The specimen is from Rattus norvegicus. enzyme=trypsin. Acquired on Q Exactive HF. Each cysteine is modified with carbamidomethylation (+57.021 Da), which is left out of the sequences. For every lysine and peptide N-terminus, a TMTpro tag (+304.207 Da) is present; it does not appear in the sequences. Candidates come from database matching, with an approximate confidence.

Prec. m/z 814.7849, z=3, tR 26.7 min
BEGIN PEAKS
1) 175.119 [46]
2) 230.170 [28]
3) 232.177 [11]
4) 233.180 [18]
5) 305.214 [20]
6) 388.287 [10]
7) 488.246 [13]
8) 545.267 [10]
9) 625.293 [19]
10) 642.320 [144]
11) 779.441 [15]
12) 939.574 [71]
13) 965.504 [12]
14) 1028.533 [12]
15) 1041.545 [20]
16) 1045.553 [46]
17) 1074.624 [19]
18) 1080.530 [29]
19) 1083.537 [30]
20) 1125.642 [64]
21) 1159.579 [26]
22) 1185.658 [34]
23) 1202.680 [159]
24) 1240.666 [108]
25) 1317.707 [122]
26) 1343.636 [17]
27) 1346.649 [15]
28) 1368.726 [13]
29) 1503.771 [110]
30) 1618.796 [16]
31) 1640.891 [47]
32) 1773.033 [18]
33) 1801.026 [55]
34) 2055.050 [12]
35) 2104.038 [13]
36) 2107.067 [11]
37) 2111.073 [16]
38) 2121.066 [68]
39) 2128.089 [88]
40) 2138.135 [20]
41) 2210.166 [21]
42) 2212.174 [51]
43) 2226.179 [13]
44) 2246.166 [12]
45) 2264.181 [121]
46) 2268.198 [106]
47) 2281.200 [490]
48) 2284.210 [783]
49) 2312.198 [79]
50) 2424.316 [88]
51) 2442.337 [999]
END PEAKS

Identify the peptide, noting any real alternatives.
SKDADDQKPGPSER
Reliability: 99%

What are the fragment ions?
[(2442.337, "parent+"), (1202.680, "y8+"), (642.320, "y6+"), (1317.707, "y9+"), (1503.771, "y11+"), (1240.666, "b6+"), (939.574, "b3+"), (1125.642, "b5+"), (1801.026, "b8+"), (175.119, "y1+"), (1185.658, "y8-NH3+"), (305.214, "tag ion"), (625.293, "y6-NH3+"), (1074.624, "y7+"), (1773.033, "a8+"), (1618.796, "y12+"), (488.246, "y4+"), (1368.726, "b7+"), (545.267, "y5+")]

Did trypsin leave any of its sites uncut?
1 left uncut: after K2.

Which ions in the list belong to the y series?
y1, y4, y5, y6, y7, y8, y9, y11 and y12.

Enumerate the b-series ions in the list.
b3, b5, b6, b7 and b8.